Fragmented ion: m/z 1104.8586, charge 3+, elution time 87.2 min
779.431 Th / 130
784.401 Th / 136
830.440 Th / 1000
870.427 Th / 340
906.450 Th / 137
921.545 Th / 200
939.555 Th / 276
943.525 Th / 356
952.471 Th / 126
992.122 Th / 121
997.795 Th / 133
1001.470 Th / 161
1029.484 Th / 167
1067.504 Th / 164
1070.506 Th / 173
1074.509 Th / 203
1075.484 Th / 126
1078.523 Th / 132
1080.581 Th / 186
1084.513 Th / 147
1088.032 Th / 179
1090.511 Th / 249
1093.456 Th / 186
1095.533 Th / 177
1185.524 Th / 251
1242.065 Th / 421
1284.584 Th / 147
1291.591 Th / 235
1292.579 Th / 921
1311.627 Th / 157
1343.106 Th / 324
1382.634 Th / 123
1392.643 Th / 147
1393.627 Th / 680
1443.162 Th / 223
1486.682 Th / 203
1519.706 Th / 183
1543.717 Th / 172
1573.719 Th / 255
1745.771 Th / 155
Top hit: LNLSVTTPYNADFDGDEMNLHLPQSLETR, carrying a sodium ion in place of a proton (+21.982 Da) at an undetermined site [0.40]; else another sequence or form [0.60]
Precursor neutral mass: 3311.554 Da
Marked peaks:
| m/z | ion |
|---|---|
| 830.44 | y7 |
| 943.53 | y8 +L |
| 1080.58 | y9 +H |
| 784.40 | y13(2+) |
| 870.43 | y15(2+) +GD |
| 1001.47 | y17(2+) +FD |
| 1292.58 | y22(2+) |
| 1343.11 | y23(2+) +T |
| 1393.63 | y24(2+) +T |
| 1443.16 | y25(2+) +V |
| 1486.68 | y26(2+) +S |
| 1311.63 | b12 |
| 1573.72 | b14 +FD |
| 1745.77 | b16 +GD |
| 1185.52 | b21(2+) |
| 1242.07 | b22(2+) +L |

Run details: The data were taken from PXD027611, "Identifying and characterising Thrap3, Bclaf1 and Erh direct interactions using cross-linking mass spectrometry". The specimen is from Mus musculus. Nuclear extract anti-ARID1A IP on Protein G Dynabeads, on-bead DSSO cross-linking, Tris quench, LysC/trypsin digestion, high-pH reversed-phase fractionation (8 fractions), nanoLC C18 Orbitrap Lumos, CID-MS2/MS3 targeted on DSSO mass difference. Sample details: strain: mouse embryonic stem cells; material: nuclear extract; treatment: DSSO cross-linking; extract: anti-ARID1A immunoprecipitation, high-pH reversed-phase fractionated. Digestion was done with trypsin. Note that the data were acquired on Orbitrap Fusion Lumos with CID fragmentation.